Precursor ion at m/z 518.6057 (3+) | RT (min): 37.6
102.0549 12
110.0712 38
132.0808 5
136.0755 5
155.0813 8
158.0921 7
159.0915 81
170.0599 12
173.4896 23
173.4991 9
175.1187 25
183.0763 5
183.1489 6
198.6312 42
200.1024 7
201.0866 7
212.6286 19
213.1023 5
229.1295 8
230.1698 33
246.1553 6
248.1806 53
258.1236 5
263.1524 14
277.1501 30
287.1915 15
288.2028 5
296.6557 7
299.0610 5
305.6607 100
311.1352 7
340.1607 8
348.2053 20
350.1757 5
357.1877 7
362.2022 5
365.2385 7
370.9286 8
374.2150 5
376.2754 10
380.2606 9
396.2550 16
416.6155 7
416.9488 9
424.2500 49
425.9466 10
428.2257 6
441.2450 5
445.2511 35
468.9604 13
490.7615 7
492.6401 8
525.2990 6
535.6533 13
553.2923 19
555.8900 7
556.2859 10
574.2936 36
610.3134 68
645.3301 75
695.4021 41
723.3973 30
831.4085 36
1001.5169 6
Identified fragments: 175.1187: y1 +R; 246.1553: y2 +A; 374.2150: y3 +Q; 445.2511: y4 +A; 574.2936: y5 +E; 645.3301: y6 +A; 831.4085: y7 +W; 1001.5169: y9 +GL; 287.1915: b1 +[+229.1629]-G; 424.2500: b2 +H; 212.6286: b2++; 553.2923: b3 +E; 277.1501: b3++; 610.3134: b4 +G; 305.6607: b4++; 723.3973: b5 +L; 362.2022: b5++; 490.7615: b7++ +WA; 158.0921: y1-NH3; 229.1295: y2-NH3; 357.1877: y3-NH3; 428.2257: y4-NH3; 556.2859: y5-H2O; 296.6557: b4-H2O++; 396.2550: a2; 525.2990: a3; 695.4021: a5; 183.0763: internal AE-H2O; 200.1024: internal AQ; 201.0866: internal AE; 258.1236: internal WA; 102.0549: imm(E); 110.0712: imm(H); 159.0915: imm(W); 230.1698: intact tag
Candidates:
  [+229.1629]-GHEGLWAEAQAR | 99%
Modified residues: a TMT 6/10/11-plex tag on the N-terminus
Formula: C65[13C]4H105N20[15N]O20
Explained intensity: 72%
Bond coverage: 11 of 11
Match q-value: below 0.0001
Measured neutral mass: 1552.795 Da

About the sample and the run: The specimen is from Sus scrofa domesticus. Sample details: strain: Large White; material: myocardial tissue. The peptides come from proteins digested with trypsin. Instrument = Orbitrap Fusion; fragmentation = HCD.